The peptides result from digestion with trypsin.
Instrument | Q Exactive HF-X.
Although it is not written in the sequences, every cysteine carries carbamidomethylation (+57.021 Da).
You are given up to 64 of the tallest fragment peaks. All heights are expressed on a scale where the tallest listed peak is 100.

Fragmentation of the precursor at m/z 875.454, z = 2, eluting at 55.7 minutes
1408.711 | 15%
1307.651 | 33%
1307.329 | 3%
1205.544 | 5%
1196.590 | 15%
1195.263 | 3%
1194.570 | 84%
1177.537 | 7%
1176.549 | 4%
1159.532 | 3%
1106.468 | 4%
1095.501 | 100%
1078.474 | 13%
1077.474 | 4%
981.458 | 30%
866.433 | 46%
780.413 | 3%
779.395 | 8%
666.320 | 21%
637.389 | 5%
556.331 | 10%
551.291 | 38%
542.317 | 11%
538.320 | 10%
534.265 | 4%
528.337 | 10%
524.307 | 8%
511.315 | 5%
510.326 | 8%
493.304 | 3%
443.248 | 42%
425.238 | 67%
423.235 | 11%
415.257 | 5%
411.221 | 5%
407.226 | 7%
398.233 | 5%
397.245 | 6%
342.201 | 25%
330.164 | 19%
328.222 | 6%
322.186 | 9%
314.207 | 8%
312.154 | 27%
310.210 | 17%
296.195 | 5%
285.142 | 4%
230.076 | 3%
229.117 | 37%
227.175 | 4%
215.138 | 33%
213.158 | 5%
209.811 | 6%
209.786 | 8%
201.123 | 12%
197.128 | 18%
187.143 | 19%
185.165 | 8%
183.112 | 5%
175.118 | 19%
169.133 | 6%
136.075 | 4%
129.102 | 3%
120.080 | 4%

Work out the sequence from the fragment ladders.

Neutral precursor mass: 1748.893 Da, from m/z 875.454 at charge 2+.

Series: y; read from: C-terminus; start: water plus a proton (19.018):
y1 175.118: +156.100 = R
y2 322.186: +147.068 = F
y3 423.235: +101.049 = T
y4 551.291: +128.056 = Q
y5 666.320: +115.029 = D
y6 779.395: +113.075 = L/I
y7 866.433: +87.038 = S
y8 981.458: +115.025 = D
y9 1095.501: +114.043 = N
y10 1194.570: +99.069 = V
y11 1307.651: +113.081 = L/I
y12 1408.711: +101.060 = T
MH+ - last y ion: 341.19 = a gap of unknown composition

b ladder, starting at 1.007 for a proton, read from the N-terminus:
b2 229.117: +228.110 = a gap that may be D + L/I, or E + V, or M + P (this step gives no order)
b3 342.201: +113.084 = L/I
b4 443.248: +101.047 = T
b5 556.331: +113.083 = L/I

That gives [228.110]LTLVNDSLDQTFR; these steps do not settle the rest. L stands for leucine or isoleucine, which have the same mass.

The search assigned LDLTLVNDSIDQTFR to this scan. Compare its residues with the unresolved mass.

Gap 228.110 -> LD (228.111)
Calculated mass 1748.894 Da; observed 1748.893 Da.

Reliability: very high, 99%
Labelled peaks: 120.080 immonium F; 175.118 y1; 185.165 internal LV-CO; 187.143 internal LT-CO; 197.128 internal LT-H2O; 201.123 a2; 213.158 internal LV; 215.138 internal LT; 229.117 b2; 230.076 internal ND; 310.210 internal LTL-H2O; 312.154 internal DLT-H2O; 314.207 a3; 322.186 y2; 328.222 internal LTL; 330.164 internal DLT; 342.201 b3; 423.235 y3; 425.238 b4-H2O; 443.248 b4; 528.337 a5; 534.265 y4-NH3; 538.320 b5-H2O; 551.291 y4; 556.331 b5; 637.389 b6-H2O; 666.320 y5; 779.395 y6; 866.433 y7; 981.458 y8; 1078.474 y9-NH3; 1095.501 y9; 1176.549 y10-H2O; 1177.537 y10-NH3; 1194.570 y10; 1307.651 y11; 1408.711 y12